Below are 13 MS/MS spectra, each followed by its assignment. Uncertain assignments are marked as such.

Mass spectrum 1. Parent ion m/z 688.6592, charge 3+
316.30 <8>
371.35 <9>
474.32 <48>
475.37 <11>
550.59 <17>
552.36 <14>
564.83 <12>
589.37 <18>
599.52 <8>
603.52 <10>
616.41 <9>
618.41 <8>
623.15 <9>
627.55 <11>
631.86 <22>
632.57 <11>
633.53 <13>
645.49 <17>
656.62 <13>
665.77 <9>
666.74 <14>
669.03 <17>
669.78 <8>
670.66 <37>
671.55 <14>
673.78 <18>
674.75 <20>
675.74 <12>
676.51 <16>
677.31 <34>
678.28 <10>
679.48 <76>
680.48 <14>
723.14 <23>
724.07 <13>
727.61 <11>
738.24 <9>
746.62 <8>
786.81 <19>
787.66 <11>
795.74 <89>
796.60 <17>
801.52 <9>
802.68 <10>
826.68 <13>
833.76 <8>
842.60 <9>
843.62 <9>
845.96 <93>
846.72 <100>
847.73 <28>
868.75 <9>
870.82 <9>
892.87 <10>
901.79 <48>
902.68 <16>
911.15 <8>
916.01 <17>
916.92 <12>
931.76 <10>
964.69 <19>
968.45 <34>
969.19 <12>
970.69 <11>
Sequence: KPADWEDKEYLVDPDDK as its M+1 isotope
Estimated probability: 95%
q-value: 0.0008; Order taken from the database: K1-D4, W5-E6, L11-V12, P14-D15, D16-K17
Peak identities: 474.32 (y4), 589.37 (y5), 801.52 (y7), 964.69 (y8), 669.03 (y11^2), 826.68 (y13^2), 842.60 (b7), 970.69 (b8), 550.59 (b9^2), 631.86 (b10^2), 738.24 (b12^2), 795.74 (b13^2), 901.79 (b15^2), 679.48 (b11-H2O^2), 475.37 (y4 iso1)

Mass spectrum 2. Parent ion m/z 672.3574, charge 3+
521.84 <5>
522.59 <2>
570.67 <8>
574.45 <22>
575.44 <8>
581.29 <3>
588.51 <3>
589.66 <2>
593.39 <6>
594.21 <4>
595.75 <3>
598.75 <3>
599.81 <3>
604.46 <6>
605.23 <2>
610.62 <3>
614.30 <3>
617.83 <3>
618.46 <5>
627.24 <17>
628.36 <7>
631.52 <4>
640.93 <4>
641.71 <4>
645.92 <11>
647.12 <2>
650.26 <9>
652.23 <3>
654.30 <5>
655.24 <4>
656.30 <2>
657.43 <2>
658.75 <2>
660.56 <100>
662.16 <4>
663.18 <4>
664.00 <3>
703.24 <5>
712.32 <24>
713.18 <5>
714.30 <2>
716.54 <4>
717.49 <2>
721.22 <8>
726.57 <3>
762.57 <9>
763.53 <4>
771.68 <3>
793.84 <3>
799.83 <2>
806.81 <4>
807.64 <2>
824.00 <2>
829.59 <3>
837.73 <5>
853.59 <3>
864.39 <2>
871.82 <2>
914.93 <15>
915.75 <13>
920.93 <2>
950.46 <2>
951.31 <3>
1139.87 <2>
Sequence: no confident match

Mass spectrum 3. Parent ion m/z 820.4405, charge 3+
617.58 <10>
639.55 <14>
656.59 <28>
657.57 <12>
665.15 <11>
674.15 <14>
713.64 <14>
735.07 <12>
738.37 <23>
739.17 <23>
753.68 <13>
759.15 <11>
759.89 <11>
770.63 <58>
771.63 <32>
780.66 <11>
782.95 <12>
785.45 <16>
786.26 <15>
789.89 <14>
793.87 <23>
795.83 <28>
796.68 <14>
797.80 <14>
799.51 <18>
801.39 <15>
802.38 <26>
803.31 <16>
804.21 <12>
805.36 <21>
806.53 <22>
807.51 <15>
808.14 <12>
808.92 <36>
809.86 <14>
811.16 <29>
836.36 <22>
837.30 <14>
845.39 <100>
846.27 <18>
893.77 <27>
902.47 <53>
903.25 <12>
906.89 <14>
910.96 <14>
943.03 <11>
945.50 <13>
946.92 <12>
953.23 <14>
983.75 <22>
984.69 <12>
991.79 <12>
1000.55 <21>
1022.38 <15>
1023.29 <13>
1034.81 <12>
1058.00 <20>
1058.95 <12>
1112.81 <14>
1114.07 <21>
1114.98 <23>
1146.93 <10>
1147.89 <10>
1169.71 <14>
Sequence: RQPEQPPLSLSLEN[Deamidated]VNPVDLGR
Estimated probability: 60%
Next best: RQPEQPPLSLSLENVNPVDLGR as its M+1 isotope (confidence 10%); RQ[Deamidated]PEQPPLSLSLENVNPVDLGR (confidence 5%); RQPEQ[Deamidated]PPLSLSLENVNPVDLGR (confidence 5%); none of these (confidence 20%)
A deamidated peptide is hard to tell from a heavier isotope of the unmodified one.
Peak identities, taking the likeliest candidate: 770.63 (y7), 910.96 (y17^2), 617.58 (b11^2), 674.15 (b12^2), 738.37 (b13^2), 845.39 (b15^2), 902.47 (b16^2), 1000.55 (b18^2), 1058.00 (b19^2), 771.63 (y7 iso1)

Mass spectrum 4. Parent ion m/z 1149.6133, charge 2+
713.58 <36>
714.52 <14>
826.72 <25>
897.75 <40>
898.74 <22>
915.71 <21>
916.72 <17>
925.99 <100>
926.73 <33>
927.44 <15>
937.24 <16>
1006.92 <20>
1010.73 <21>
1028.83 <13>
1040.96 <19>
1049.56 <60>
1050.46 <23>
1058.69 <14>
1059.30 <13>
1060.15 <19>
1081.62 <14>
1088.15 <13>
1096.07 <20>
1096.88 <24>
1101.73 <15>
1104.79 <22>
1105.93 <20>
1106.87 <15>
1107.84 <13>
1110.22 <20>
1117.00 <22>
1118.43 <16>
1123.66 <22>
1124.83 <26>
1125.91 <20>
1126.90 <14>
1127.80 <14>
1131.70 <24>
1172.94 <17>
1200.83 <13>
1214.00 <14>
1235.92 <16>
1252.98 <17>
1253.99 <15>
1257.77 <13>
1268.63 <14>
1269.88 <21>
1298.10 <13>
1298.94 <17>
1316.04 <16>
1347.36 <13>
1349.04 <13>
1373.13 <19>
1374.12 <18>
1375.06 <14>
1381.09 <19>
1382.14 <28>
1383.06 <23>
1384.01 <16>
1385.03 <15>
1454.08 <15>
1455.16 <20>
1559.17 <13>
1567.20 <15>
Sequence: SIPDLDYLQELLAIQQQGPR as its M+1 isotope
Estimated probability: 70%
Next best: none of these (confidence 30%)
Peak identities: 713.58 (y6), 826.72 (y7), 897.75 (y8), 1010.73 (y9), 1123.66 (y10), 1252.98 (y11), 1381.09 (y12), 1269.88 (b11-H2O), 714.52 (y6 iso1), 898.74 (y8 iso1), 1253.99 (y11 iso1)

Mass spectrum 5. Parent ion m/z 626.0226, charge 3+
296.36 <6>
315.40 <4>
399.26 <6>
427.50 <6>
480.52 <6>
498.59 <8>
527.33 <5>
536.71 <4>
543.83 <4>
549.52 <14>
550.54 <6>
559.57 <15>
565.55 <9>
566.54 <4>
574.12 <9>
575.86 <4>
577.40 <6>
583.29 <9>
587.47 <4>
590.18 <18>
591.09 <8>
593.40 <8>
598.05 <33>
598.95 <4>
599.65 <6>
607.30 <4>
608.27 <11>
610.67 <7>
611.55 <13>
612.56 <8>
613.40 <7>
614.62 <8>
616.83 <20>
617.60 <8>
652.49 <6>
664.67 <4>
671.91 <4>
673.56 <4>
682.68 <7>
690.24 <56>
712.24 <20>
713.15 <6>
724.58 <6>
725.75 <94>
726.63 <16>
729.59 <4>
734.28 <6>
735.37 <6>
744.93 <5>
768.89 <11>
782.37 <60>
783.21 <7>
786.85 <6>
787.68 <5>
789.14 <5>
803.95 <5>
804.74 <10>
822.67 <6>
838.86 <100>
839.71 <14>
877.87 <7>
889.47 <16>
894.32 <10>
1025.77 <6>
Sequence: VTLLAIAPHW[Dioxidation]LPM[Oxidation]PLR
Estimated probability: 70%
Next best: none of these (confidence 30%)
Peak identities: 549.52 (y8^2), 598.05 (y9^2), 690.24 (y11^2), 725.75 (y12^2), 782.37 (y13^2), 838.86 (y14^2), 889.47 (y15^2), 611.55 (b6), 593.40 (b6-H2O or y15^3)

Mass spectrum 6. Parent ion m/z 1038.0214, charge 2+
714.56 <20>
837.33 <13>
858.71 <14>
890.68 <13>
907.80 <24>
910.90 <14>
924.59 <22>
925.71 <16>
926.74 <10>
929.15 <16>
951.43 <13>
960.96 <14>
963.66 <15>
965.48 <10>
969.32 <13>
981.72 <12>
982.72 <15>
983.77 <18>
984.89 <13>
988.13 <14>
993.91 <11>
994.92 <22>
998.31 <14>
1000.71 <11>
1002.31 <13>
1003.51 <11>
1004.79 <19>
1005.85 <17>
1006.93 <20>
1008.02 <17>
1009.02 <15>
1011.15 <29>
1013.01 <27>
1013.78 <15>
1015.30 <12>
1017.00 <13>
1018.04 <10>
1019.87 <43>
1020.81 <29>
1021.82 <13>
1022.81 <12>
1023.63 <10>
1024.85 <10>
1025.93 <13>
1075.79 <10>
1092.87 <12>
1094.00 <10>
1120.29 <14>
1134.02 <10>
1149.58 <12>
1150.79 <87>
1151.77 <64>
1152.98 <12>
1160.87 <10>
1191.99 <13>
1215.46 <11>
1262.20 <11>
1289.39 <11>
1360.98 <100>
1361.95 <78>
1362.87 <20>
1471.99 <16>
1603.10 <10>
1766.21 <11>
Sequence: MLNLNQPLPAGGTGDDAVYK as its M+1 isotope
Estimated probability: 85%
Next best: none of these (confidence 15%)
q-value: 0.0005; Order taken from the database: M1-N3, N5-Q6, P7-L8, G11-K20
Peak identities: 982.72 (y10), 1150.79 (y12), 1360.98 (y14), 1603.10 (y16), 858.71 (y17^2), 714.56 (b6), 924.59 (b8), 1021.82 (b9), 1092.87 (b10), 1004.79 (b9-NH3), 1075.79 (b10-NH3), 1094.00 (b10 iso1), 1151.77 (y12 iso1), 1361.95 (y14 iso1)

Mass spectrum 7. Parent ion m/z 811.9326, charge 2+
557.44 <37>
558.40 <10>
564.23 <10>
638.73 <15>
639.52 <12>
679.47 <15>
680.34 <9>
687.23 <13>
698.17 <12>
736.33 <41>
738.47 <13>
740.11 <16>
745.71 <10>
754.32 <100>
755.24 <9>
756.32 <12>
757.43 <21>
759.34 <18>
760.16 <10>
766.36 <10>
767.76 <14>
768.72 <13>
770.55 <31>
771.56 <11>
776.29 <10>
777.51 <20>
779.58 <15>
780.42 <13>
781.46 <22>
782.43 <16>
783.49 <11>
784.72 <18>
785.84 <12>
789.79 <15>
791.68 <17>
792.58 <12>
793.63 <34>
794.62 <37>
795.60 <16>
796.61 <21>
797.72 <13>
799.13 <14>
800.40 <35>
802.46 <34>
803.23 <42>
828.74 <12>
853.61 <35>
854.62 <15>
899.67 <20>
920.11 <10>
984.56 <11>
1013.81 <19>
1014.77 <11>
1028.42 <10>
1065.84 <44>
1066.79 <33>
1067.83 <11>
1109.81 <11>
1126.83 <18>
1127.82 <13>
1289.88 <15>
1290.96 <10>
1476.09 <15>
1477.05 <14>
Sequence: DRVADSIAANLYSVK as its M+1 isotope
Estimated probability: 99%
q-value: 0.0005; Order taken from the database: R2-D5, S6-I7, S13-V14
Peak identities: 794.62 (y7), 1065.84 (y10), 754.32 (y14^2), 557.44 (b5), 757.43 (b7), 828.74 (b8), 899.67 (b9), 1013.81 (b10), 1126.83 (b11), 1289.88 (b12), 1476.09 (b14), 1109.81 (b11-NH3), 802.46 (prec-H2O^2), 558.40 (b5 iso1), 795.60 (y7 iso1), 1014.77 (b10 iso1), 1066.79 (y10 iso1), 1127.82 (b11 iso1), 1290.96 (b12 iso1), 1477.05 (b14 iso1)

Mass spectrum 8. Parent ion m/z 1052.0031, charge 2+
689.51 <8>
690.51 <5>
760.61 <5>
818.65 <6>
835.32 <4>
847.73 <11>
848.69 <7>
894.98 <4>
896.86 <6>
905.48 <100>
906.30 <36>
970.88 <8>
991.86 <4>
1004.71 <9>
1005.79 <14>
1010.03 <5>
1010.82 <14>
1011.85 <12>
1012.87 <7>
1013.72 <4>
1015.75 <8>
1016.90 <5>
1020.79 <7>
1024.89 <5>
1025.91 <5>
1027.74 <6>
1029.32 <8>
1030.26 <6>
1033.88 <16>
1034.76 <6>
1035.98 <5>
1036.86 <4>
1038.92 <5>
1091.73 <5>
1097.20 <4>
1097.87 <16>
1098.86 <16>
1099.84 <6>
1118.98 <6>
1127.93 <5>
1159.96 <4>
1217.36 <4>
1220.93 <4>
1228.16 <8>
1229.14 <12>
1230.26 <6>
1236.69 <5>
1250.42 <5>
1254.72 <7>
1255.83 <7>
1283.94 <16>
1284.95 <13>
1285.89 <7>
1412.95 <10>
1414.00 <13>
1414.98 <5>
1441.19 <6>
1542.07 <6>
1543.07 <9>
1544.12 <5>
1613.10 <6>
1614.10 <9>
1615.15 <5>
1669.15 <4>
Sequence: YEPVAEEWSYSAWTAALK as its M+2 isotope
Estimated probability: 99%
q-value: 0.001; Order taken from the database: Y1-V4, A12-K18
Peak identities: 760.61 (y7), 847.73 (y8), 1010.82 (y9), 1097.87 (y10), 1283.94 (y11), 1412.95 (y12), 1542.07 (y13), 1613.10 (y14), 818.65 (b7), 1004.71 (b8), 1091.73 (b9), 1254.72 (b10), 1236.69 (b10-H2O), 848.69 (y8 iso1), 1284.95 (y11 iso1)

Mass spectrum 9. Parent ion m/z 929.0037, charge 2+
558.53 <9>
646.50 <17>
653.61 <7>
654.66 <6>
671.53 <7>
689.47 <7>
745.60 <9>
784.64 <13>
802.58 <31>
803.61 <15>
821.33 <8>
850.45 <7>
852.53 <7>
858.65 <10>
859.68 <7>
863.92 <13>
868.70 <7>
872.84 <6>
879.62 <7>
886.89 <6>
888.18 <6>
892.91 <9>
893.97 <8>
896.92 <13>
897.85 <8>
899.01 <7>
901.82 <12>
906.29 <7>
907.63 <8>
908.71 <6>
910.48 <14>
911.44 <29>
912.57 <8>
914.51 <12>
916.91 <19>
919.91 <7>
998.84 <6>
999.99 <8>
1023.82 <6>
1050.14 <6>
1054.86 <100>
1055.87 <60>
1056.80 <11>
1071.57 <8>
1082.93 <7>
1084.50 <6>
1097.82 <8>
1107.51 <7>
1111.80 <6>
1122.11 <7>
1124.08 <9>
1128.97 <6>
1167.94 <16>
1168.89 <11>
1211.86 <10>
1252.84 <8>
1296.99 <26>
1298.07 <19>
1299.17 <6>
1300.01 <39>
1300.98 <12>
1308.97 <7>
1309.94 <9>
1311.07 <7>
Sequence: LMSEVEIPVLVLWGDR as its M+1 isotope
Estimated probability: 60%
Next best: none of these (confidence 40%)
Peak identities: 646.50 (y5), 745.60 (y6), 858.65 (y7), 1054.86 (y9), 1167.94 (y10), 1296.99 (y11), 689.47 (b6), 802.58 (b7), 998.84 (b9), 1111.80 (b10), 671.53 (b6-H2O), 784.64 (b7-H2O), 803.61 (b7 iso1), 859.68 (y7 iso1), 1055.87 (y9 iso1), 1168.89 (y10 iso1), 1298.07 (y11 iso1)

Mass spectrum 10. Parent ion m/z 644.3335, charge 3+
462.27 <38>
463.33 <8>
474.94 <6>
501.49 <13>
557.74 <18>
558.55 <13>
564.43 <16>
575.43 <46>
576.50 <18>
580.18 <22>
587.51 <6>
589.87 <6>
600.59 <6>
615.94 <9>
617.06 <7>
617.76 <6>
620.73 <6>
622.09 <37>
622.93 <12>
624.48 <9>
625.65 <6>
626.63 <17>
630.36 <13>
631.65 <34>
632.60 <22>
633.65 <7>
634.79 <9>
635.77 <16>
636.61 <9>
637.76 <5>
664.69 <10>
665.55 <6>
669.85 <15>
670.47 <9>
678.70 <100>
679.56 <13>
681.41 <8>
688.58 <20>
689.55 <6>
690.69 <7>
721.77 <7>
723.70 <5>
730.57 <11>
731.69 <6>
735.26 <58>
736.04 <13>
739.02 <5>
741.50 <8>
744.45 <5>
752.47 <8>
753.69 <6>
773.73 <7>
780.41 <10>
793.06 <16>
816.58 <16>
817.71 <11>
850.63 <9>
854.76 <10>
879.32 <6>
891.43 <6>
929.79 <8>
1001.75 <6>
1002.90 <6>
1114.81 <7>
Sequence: AHGDVFNIFLQILDDGR as its M+1 isotope
Estimated probability: 90%
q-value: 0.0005; Order taken from the database: A1-N7, I8-F9, D14-R17
Peak identities: 462.27 (y4), 575.43 (y5), 688.58 (y6), 816.58 (y7), 741.50 (b7), 1001.75 (b9), 501.49 (b9^2), 1114.81 (b10), 622.09 (b11^2), 678.70 (b12^2), 735.26 (b13^2), 463.33 (y4 iso1), 576.50 (y5 iso1), 689.55 (y6 iso1), 817.71 (y7 iso1)

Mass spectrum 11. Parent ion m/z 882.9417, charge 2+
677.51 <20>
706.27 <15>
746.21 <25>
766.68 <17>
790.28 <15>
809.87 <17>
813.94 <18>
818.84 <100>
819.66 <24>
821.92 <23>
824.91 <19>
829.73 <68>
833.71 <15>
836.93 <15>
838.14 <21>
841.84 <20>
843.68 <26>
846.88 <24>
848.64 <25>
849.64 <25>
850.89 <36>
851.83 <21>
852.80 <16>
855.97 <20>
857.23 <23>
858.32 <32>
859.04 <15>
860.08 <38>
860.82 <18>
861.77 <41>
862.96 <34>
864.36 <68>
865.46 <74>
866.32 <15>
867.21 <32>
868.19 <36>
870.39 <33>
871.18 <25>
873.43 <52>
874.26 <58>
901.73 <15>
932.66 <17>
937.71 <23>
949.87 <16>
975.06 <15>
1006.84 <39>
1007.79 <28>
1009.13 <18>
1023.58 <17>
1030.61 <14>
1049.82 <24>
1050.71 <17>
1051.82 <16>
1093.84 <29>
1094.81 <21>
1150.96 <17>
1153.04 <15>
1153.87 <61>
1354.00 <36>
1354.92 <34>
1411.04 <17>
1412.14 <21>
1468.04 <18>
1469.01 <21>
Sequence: AGPAGGPYSGTSTLAMVAR as its M+1 isotope
Estimated probability: 98%
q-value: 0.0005; Order taken from the database: A1-G2, P3-A4, P7-Y8, S12-R19
Peak identities: 848.64 (y8), 949.87 (y9), 1006.84 (y10), 1093.84 (y11), 1354.00 (y13), 1411.04 (y14), 706.27 (y14^2), 1468.04 (y15), 818.84 (y17^2), 873.43 (prec-H2O^2), 1007.79 (y10 iso1), 1094.81 (y11 iso1), 1354.92 (y13 iso1)

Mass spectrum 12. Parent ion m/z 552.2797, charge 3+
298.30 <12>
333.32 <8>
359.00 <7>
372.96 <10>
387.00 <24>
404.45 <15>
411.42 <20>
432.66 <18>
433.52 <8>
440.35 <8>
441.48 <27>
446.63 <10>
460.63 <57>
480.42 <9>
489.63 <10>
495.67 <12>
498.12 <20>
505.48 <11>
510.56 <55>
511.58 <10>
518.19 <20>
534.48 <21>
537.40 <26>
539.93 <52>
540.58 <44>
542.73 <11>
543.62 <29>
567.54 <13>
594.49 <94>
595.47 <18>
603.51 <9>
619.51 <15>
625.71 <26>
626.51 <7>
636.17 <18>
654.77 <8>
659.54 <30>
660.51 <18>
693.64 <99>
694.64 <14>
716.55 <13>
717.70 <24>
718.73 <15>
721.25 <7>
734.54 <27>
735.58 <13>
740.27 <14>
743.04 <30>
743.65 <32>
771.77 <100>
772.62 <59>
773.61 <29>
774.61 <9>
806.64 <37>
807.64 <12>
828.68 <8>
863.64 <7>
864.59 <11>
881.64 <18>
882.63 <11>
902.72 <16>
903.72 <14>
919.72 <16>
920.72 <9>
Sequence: GHFAFVLFDNTTQR as its M+2 isotope
Estimated probability: 98%
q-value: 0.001; Order taken from the database: G1-V6, T12-Q13
Peak identities: 404.45 (y3), 505.48 (y4), 619.51 (y5), 734.54 (y6), 881.64 (y7), 441.48 (y7^2), 498.12 (y8^2), 659.54 (b6), 387.00 (b7^2), 919.72 (b8), 460.63 (b8^2), 518.19 (b9^2), 625.71 (b11^2), 740.27 (b13^2), 863.64 (y7-H2O), 721.25 (y12-H2O^2), 735.58 (y6 iso1), 882.63 (y7 iso1), 920.72 (b8 iso1)

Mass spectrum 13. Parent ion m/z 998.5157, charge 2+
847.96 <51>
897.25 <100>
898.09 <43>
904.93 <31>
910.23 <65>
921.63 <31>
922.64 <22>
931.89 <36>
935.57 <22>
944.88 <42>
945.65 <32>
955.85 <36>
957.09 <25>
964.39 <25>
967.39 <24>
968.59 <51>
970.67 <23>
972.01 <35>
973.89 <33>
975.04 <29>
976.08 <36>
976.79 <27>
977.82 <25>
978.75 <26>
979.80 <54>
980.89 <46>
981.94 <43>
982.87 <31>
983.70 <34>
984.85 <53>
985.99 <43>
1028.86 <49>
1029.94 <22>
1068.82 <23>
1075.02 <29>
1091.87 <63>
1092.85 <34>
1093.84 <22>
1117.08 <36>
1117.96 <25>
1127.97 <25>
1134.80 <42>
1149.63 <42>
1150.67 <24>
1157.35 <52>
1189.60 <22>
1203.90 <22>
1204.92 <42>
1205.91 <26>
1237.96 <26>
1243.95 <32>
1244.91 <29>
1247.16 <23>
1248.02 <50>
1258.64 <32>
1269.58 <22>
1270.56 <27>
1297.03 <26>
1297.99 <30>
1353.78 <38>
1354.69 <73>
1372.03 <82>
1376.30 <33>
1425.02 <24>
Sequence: none found

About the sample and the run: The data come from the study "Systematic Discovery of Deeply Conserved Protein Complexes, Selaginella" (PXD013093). The sample was taken from Selaginella moellendorffii. Proteolysis: trypsin. Data were collected on Orbitrap Fusion Lumos. Fragment m/z values are accurate only to about 0.5.